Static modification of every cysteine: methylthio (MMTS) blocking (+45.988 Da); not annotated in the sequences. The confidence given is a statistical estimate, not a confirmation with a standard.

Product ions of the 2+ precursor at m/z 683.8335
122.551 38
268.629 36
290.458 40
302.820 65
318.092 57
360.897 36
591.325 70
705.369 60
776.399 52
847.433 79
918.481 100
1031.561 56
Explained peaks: y(5) (591.325), y(6) (705.369), y(7) (776.399), y(8) (847.433), y(9) (918.481), y(10) (1031.561), b(3)-H2O (318.092)
Putative peptide: CSVLAAANPVYGR
P(correct): 99%
Intensity explained: 69% | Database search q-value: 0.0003

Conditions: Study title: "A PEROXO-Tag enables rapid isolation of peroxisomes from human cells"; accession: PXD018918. The sample derives from Homo sapiens. Sample details: strain: HEK293T; material: whole-cell lysate; extract: none (whole-cell digest); pool: Control-PEROXO and HA-PEROXO cells combined, high pH fractionated. The digestion used trypsin. Data were collected on Q Exactive HF-X.